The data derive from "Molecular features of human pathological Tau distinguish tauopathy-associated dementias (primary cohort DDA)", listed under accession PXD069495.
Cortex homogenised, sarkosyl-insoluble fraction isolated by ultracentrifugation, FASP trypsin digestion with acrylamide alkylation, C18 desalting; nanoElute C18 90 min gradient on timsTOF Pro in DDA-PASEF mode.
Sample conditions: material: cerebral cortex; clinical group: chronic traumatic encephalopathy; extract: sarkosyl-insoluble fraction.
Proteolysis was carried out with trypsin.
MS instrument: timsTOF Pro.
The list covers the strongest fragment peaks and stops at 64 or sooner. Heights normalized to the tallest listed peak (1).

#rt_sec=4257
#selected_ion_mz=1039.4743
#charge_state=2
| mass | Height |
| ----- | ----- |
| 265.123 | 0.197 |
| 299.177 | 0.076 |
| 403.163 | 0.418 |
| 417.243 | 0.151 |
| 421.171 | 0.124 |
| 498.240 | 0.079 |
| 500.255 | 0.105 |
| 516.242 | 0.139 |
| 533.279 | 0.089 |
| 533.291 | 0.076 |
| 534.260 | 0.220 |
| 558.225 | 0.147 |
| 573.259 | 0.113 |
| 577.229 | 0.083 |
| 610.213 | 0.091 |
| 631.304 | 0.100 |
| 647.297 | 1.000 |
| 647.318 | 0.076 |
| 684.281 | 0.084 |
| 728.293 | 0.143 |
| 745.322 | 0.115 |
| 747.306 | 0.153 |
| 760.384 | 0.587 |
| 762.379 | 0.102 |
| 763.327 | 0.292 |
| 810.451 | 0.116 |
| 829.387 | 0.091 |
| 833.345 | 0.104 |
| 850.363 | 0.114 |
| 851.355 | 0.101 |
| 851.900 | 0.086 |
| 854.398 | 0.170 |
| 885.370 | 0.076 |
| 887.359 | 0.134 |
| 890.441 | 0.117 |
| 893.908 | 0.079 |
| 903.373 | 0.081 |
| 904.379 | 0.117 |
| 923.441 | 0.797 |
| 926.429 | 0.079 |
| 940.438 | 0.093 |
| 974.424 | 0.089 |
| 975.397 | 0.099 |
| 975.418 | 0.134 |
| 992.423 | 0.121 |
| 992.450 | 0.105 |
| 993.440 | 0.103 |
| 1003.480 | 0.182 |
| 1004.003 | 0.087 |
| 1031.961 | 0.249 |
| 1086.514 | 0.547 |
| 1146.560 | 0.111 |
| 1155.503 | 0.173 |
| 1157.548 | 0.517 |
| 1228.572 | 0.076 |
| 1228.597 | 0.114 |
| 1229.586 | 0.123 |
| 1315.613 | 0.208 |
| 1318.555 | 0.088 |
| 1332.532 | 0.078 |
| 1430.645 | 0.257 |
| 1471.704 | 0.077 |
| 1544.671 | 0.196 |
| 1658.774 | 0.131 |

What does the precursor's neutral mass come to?
2076.934 Da, i.e. (m/z − 1.00728) × 2.

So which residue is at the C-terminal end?
It is arginine (R).

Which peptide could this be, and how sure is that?
EYQLNDSAAYYLN[Deamidated]DLER - 95%

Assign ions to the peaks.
{"y3": 417.243, "y5": 647.297, "y6": 760.384, "y7": 923.441, "y8": 1086.514, "y9": 1157.548, "y10": 1228.572, "y11": 1315.613, "y12": 1430.645, "y13": 1544.671, "y14++": 829.387, "b3": 421.171, "b4": 534.260, "b6": 763.327, "b7": 850.363, "b9": 992.423, "b10": 1155.503, "b11": 1318.555, "b3-H2O": 403.163, "b4-H2O": 516.242, "b6-H2O": 745.322, "b7-NH3": 833.345, "b8-H2O": 903.373, "b8-NH3": 904.379, "b9-H2O": 974.424, "b9-NH3": 975.397, "a2": 265.123}

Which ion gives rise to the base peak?
Ion: y5. m/z: 647.297. Corresponds to the last 5 residues (NDLER), charge 1+.

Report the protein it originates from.
Guanine nucleotide-binding protein G(i) subunit alpha-2 (GNAI2, P04899), residues 146 to 162.